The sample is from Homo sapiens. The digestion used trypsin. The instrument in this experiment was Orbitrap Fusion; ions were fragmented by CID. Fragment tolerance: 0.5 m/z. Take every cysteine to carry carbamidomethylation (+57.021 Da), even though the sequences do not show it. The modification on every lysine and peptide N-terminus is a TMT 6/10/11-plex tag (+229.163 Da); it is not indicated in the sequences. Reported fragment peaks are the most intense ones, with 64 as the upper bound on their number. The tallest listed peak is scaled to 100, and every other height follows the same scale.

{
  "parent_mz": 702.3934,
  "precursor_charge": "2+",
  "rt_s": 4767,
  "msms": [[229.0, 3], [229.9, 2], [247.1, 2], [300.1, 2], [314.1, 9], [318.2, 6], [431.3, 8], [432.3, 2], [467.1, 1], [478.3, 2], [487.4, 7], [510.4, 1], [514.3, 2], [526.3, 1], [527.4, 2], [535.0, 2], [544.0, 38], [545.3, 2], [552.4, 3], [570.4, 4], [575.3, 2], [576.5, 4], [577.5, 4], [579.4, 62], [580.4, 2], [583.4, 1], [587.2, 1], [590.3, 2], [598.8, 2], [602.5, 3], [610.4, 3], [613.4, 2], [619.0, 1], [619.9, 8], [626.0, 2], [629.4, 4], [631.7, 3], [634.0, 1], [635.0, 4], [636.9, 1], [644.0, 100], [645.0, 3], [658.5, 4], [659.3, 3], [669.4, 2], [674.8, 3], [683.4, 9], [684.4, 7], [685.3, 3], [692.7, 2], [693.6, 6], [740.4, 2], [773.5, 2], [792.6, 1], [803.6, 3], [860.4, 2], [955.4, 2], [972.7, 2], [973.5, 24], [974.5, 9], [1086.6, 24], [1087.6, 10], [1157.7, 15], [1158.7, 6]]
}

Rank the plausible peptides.
SLDLDSIIAEV
Match confidence: confident
Lower-ranked matches: none in contention

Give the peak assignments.
y2 +EV = 247.1; y3 +A = 318.2; y4 +I = 431.3; y9 = 974.5; y10 +L = 1087.6; b4 = 658.5; b5 +D = 773.5; b6 +S = 860.4; b7 +I = 973.5; b8 +I = 1086.6; b9 +A = 1157.7; b3-H2O = 527.4; prec-H2O++ = 693.6; y4 M+1 = 432.3; b9 M+1 = 1158.7

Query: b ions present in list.
b4, b5, b6, b7, b8 and b9.